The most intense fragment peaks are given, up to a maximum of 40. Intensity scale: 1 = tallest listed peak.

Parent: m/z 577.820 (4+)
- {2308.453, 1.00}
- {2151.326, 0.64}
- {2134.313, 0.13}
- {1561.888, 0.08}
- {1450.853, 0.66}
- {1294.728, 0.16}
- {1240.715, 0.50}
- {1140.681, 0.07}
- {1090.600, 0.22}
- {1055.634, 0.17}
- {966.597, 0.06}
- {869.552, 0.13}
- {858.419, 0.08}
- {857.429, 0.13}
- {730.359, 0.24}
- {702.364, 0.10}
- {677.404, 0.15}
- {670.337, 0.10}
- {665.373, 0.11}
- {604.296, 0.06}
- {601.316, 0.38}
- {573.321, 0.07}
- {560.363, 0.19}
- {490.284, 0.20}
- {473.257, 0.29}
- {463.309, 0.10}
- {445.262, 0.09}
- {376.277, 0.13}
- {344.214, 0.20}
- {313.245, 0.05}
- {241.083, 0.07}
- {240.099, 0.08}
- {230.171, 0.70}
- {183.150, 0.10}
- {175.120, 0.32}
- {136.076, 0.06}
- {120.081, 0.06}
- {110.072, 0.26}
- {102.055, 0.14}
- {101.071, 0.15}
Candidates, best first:
1. [TMT6plex]-NEQEQPLGQWHLSK[TMT6plex]R - 0.99
Observed mass: 2307.251 Da | Residues the ladder does not order: G8-Q9, H11-K14
Annotation:
- y(1), 175.120
- y(5), 869.552
- y(6), 1055.634
- y(8), 1240.715
- y(9)++, 677.404
- y(10), 1450.853
- b(1), 344.214
- b(2), 473.257
- b(3), 601.316
- b(4), 730.359
- b(5), 858.419
- y(11)-NH3, 1561.888
- a(2), 445.262
- a(4), 702.364
- p-H2O++++, 573.321
- immonium Q, 101.071
- immonium E, 102.055
- immonium H, 110.072
- tag ion, 230.171

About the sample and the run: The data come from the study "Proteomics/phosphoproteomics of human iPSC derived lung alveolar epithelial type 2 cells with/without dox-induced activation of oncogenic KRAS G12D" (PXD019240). The sample originates from Homo sapiens. Conditions of this sample: strain: iPSC line with NKX2-1 GFP and SFTPC tdTomato reporters; material: iPSC-derived alveolar epithelial type 2 cells; genotype: doxycycline-inducible KRAS G12D in AAVS1; extract: whole proteome; tmt mix: doxycycline vs vehicle. enzyme=trypsin. Instrument | Q Exactive HF-X. Note that fragments of known charge are reported as if singly charged.